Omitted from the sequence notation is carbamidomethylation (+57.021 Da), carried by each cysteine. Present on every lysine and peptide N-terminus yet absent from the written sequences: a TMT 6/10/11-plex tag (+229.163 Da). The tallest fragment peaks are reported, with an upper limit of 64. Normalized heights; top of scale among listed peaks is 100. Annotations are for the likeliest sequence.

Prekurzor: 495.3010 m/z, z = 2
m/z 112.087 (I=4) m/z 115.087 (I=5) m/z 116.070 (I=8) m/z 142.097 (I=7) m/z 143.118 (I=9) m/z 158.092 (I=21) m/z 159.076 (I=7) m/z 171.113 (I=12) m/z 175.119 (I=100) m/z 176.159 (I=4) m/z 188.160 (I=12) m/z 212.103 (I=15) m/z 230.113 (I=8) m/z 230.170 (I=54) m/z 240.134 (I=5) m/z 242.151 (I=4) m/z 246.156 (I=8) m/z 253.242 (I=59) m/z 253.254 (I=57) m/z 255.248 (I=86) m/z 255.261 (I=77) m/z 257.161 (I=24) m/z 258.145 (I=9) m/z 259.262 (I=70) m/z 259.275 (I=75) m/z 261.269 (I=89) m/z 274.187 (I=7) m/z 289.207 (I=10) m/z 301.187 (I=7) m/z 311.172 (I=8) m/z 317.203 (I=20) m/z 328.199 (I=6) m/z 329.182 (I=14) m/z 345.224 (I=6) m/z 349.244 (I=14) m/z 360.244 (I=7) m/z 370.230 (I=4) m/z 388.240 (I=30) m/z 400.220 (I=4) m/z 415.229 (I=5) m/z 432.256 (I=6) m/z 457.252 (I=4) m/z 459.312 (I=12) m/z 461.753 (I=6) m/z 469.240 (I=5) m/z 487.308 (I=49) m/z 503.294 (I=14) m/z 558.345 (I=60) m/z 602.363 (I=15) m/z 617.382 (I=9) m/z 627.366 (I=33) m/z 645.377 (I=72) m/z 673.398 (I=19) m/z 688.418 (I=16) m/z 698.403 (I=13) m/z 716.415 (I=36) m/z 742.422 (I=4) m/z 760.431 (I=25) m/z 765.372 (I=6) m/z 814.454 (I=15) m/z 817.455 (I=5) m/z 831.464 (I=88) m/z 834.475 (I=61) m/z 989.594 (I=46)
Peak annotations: 175.119 (y1 +R) | 274.187 (y2 +V) | 345.224 (y3 +A) | 432.256 (y4 +S) | 503.294 (y5 +A) | 602.363 (y6 +V) | 673.398 (y7 +A) | 317.203 (b1 +S) | 388.240 (b2 +A) | 487.308 (b3 +V) | 558.345 (b4 +A) | 645.377 (b5 +S) | 716.415 (b6 +A) | 158.092 (y1-NH3) | 257.161 (y2-NH3) | 328.199 (y3-NH3) | 415.229 (y4-NH3) | 370.230 (b2-H2O) | 627.366 (b5-H2O) | 698.403 (b6-H2O) | 289.207 (a1) | 360.244 (a2) | 459.312 (a3) | 617.382 (a5) | 688.418 (a6) | 989.594 (precursor) | 212.103 (ASA-H2O internal) | 230.113 (ASA internal) | 240.134 (VAS-H2O internal) | 242.151 (AVA internal) | 258.145 (VAS internal) | 329.182 (AVAS internal) | 112.087 (immonium R-NH3) | 230.170 (whole tag)
Proposed sequence: SAVASAVR
Chance of being right: 0.99
Precursor mass error: +0.6 ppm
Intensity explained: 47%
Cleavages seen: 7 of 7
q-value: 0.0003
Source protein: Cytosol aminopeptidase (MGAL_10B092340A, A0A8B6DRY9)
Protein positions: 138-145
Taxon: Mytilus galloprovincialis
Order not shown by the fragments: none

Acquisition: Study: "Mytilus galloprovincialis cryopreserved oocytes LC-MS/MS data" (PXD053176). Source organism: Mytilus galloprovincialis. Peptides were generated by digestion with trypsin. The instrument was LTQ Orbitrap Elite.